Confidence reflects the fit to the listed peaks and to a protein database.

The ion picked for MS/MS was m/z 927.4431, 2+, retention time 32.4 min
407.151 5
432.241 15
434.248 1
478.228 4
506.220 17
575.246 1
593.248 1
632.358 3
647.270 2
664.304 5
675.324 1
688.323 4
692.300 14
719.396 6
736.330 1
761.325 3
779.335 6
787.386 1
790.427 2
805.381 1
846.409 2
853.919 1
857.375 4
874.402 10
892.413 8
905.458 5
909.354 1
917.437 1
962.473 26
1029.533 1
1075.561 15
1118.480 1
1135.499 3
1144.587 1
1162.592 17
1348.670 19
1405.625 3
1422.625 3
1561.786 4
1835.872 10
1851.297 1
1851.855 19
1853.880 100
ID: YENVWSIGDASSLPTSK
Conf.: 99%
Modified residues: none
Chemical formula: C82H124N20O29
Calculated monoisotopic mass: 1852.8843 Da
Error: -6.8 ppm
Explained intensity: 83%
Source protein: FAD/NAD(P)-binding domain-containing protein (PDIGIT_LOCUS9932, A0A9W4UII8)
Species: Periconia digitata
Interpreted peaks: b3 at 407.151, y4 at 432.241, a4 at 478.228, b4 at 506.220, y6 at 632.358, a5 at 664.304, b5 at 692.300, y7 at 719.396, b6-H2O at 761.325, b6 at 779.335, y8 at 790.427, b7-H2O at 874.402, b7 at 892.413, y9 at 905.458, y10 at 962.473, y11 at 1075.561, b10-NH3 at 1118.480, b10 at 1135.499, y12-H2O at 1144.587, y12 at 1162.592, y13 at 1348.670, b13-NH3 at 1405.625, y15 at 1561.786, precursor at 1853.880

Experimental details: Sample species: Periconia digitata. Conditions of this sample: strain: Y3 (CNCM I-4278); material: mycelium. The digest was prepared with trypsin. Note that the instrument was timsTOF Pro.